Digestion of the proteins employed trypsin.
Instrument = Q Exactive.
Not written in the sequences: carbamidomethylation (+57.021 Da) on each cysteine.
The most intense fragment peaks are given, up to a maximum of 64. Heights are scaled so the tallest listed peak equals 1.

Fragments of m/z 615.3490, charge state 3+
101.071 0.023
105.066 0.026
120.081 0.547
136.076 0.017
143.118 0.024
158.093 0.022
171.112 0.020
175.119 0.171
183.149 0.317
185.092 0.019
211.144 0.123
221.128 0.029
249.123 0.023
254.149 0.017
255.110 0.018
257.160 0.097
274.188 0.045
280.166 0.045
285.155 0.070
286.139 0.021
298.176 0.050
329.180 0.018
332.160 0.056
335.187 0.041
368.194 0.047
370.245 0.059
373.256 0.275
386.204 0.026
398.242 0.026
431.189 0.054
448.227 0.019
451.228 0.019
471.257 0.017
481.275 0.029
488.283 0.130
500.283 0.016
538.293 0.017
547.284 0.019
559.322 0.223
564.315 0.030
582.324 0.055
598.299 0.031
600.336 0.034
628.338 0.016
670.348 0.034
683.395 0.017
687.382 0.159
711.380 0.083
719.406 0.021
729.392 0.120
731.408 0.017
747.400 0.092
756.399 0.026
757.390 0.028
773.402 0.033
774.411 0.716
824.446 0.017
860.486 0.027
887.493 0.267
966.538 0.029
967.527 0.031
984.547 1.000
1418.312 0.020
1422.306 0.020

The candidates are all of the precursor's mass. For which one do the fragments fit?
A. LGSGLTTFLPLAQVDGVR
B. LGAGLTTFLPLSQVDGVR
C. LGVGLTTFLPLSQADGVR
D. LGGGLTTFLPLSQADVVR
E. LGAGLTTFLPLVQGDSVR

Which one? D, LGGGLTTFLPLSQADVVR. b and y ions matched to peaks: 3 for A, 3 for B, 3 for C, 16 for D and 3 for E.

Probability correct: 0.99
Marked peaks: 175.12 is y1, 274.19 is y2, 373.26 is y3, 488.28 is y4, 559.32 is y5, 280.17 is y5(2+), 687.38 is y6, 774.41 is y7, 887.49 is y8, 984.55 is y9, 171.11 is b2, 285.16 is b4, 398.24 is b5, 600.34 is b7, 747.40 is b8, 860.49 is b9, 158.09 is y1-NH3, 257.16 is y2-NH3, 471.26 is y4-NH3, 670.35 is y6-NH3, 335.19 is y6-H2O(2+), 756.40 is y7-H2O, 757.39 is y7-NH3, 966.54 is y9-H2O, 967.53 is y9-NH3, 481.28 is b6-H2O, 582.32 is b7-H2O, 729.39 is b8-H2O, 143.12 is a2, 370.25 is a5, 719.41 is a8, 183.15 is int(LP-CO), 211.14 is int(LP), 221.13 is int(TF-CO), 249.12 is int(TF), 286.14 is int(ADV), 298.18 is int(PLS), 329.18 is int(LSQ), 101.07 is imm(Q), 120.08 is imm(F)